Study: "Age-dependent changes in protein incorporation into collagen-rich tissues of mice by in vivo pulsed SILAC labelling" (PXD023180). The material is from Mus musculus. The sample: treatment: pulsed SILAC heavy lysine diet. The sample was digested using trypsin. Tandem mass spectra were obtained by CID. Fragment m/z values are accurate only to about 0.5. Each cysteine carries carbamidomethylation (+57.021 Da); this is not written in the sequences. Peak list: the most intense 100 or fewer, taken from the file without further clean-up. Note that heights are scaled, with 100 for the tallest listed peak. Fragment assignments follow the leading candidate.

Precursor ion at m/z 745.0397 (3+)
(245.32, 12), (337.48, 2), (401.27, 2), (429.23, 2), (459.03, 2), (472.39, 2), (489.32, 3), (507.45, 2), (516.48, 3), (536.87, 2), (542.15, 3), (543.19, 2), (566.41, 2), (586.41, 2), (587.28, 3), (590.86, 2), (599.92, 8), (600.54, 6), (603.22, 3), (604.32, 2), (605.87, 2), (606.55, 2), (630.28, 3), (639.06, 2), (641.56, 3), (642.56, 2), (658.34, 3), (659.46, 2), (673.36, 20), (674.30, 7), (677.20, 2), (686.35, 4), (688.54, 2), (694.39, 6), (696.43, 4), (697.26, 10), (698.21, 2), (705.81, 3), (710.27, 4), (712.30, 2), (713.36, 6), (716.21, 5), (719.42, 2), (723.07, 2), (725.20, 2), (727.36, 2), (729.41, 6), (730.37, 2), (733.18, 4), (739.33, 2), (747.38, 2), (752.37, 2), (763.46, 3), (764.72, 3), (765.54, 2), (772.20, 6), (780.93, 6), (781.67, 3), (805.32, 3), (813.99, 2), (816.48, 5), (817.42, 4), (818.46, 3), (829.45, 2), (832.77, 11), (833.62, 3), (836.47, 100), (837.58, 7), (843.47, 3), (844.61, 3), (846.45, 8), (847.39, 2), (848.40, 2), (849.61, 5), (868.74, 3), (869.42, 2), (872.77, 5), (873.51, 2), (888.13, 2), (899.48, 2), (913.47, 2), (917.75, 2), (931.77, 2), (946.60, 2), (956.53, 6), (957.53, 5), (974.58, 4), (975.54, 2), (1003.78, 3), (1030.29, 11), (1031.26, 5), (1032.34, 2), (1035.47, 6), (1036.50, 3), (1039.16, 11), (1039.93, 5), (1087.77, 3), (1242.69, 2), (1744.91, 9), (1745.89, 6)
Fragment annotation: 673.36 b8-NH3, 245.32 y4²⁺, 1039.16 y24²⁺, 1030.29 b24²⁺ or y24-H2O²⁺, 1744.91 b21, 846.45 b10, 674.30 b8-NH3 iso1, 1745.89 b21 iso1, 694.39 y15²⁺, 974.58 b11, 1003.78 y23²⁺, 658.34 y6-NH3, 516.48 b12²⁺, 844.61 y19²⁺, 630.28 y14²⁺, 489.32 y4, 603.22 b7, 847.39 b10 iso1, 888.13 y20²⁺, 747.38 b9, 975.54 b11 iso1, 659.46 y6-NH3 iso1
Top hit: RAGSSSGSGVQGASAGGLAADASRR (prob. 99%)
Monoisotopic mass: 2232.0955 Da
Precursor error: +0.8 ppm
Explained intensity: 26%
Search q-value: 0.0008